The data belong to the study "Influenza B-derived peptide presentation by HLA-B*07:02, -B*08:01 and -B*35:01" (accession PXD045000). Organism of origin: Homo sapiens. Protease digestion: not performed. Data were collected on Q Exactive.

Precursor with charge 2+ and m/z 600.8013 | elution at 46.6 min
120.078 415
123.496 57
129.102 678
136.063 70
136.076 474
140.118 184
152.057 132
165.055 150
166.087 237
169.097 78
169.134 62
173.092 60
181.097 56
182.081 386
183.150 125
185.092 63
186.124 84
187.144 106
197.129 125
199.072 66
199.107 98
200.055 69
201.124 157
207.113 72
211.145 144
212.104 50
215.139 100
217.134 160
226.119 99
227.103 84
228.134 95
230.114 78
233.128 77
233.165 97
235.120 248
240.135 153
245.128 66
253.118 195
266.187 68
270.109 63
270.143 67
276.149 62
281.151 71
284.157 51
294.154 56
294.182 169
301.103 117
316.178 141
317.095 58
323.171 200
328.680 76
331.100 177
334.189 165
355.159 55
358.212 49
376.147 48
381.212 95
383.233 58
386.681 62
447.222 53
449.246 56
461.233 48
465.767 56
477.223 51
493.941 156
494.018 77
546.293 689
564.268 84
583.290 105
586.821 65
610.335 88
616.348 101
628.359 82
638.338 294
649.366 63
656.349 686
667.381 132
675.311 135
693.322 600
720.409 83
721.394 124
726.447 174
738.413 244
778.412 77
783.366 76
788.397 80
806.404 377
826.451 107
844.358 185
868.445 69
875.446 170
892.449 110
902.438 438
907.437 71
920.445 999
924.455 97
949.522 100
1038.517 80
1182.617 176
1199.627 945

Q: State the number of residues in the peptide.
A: 10 residues in total.

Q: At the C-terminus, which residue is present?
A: That is tyrosine (Y).

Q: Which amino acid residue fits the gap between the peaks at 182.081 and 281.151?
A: They sit 99.070 apart, and that matches valine (V) (residue mass 99.068).

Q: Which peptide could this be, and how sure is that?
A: {"HPLTDEINVY": "confident, 99%"}

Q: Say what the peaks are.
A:
m/z 182.081: y1
m/z 281.151: y2
m/z 235.120: b2
m/z 449.246: b4
m/z 564.268: b5
m/z 693.322: b6
m/z 806.404: b7
m/z 920.445: b8
m/z 675.311: b6-H2O
m/z 788.397: b7-H2O
m/z 902.438: b8-H2O
m/z 778.412: a7
m/z 892.449: a8
m/z 136.076: imm Y

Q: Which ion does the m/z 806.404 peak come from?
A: It is b7 at m/z 806.404: the first 7 residues (HPLTDEI), charge 1+.

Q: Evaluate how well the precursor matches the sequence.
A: The mass error is +4.8 ppm, as the calculated m/z is 600.7984.

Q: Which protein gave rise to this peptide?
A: Phospholipid-transporting ATPase VA (ATP10A, O60312), residues 755 to 764.